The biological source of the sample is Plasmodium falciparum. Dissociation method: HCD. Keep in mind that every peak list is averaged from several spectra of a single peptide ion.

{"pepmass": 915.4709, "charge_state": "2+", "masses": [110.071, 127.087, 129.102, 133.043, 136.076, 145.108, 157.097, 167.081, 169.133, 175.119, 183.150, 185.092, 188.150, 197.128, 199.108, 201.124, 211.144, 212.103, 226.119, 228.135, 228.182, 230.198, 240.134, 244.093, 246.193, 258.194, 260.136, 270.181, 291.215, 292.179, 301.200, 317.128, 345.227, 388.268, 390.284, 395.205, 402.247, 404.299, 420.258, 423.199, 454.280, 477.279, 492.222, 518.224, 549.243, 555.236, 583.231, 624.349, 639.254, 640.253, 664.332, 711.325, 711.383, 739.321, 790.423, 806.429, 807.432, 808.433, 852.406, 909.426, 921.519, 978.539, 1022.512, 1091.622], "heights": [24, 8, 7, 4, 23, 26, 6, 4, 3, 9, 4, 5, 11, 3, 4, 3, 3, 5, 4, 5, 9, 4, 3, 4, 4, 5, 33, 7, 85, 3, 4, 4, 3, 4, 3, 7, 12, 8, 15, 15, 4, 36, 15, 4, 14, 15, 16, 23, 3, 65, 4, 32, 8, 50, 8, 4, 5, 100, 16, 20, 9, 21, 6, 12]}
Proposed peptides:
* (itraq4)-DYC(cam)GVLGLPSFGEK(itraq4), probability 99%
Calculated mass: 1828.9273 Da
Bond coverage: 13 of 13
Assignments: 291.215 -> y1, 420.258 -> y2, 477.279 -> y3, 624.349 -> y4, 711.383 -> y5, 808.433 -> y6, 921.519 -> y7, 978.539 -> y8, 1091.622 -> y9, 260.136 -> b1, 423.199 -> b2, 583.231 -> b3, 640.253 -> b4, 739.321 -> b5, 852.406 -> b6, 909.426 -> b7, 1022.512 -> b8, 402.247 -> y2-H2O, 790.423 -> y6-H2O, 395.205 -> a2, 555.236 -> a3, 711.325 -> a5, 129.102 -> internal-GV-CO, 157.097 -> internal-GV, 167.081 -> internal-PS-H2O, 183.150 -> internal-LP-CO, 185.092 -> internal-PS, 211.144 -> internal-LP, 270.181 -> internal-GVL, 317.128 -> internal-C(cam)GV, 518.224 -> internal-PSFGE, 133.043 -> immonium C(cam), 136.076 -> immonium Y, 145.108 -> cleaved tag